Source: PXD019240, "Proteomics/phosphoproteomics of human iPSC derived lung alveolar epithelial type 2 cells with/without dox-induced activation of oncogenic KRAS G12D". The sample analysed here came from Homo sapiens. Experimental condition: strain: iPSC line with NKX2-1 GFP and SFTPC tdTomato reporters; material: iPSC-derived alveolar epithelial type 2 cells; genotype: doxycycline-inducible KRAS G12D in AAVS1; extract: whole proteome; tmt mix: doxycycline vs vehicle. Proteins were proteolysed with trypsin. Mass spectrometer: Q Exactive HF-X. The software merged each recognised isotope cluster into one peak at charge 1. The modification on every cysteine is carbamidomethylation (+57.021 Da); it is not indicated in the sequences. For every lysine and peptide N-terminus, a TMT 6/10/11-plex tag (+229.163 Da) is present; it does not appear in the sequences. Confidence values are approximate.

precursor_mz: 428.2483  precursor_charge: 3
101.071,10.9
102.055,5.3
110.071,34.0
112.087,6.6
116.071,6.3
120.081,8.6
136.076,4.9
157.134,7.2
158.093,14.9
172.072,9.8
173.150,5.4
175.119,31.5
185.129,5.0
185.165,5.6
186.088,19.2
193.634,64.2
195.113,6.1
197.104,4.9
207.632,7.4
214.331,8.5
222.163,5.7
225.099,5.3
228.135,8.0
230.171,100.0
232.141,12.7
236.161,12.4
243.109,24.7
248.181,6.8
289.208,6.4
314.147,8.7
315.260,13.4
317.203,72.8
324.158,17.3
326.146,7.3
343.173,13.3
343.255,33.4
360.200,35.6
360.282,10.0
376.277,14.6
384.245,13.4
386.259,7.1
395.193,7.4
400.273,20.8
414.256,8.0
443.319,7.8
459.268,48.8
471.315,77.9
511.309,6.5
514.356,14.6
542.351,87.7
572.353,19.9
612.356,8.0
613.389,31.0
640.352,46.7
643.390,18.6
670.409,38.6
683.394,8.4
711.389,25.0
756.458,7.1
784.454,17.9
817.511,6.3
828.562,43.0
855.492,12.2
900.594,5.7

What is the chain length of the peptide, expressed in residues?
10 residues in total.

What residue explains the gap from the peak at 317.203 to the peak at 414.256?
The distance between the peaks is 97.053, which fits the residue mass of proline (P), 97.053.

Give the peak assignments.
230.171 cleaved tag; 317.203 b1+; 459.268 y4+; 640.352 b4+; 360.200 y3+; 175.119 y1+; 711.389 b5+; 572.353 y5+; 643.390 y6+; 324.158 internal-PPE; 158.093 y1-NH3+; 343.173 y3-NH3+; 232.141 y2+; 101.071 Imm-Q; 683.394 a5+; 612.356 a4+; 414.256 b2+; 395.193 internal-PPEA; 386.259 a2+; 112.087 Imm-R-NH3; 511.309 b3+; 289.208 a1+; 102.055 Imm-E

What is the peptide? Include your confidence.
SPPEALVQGR, high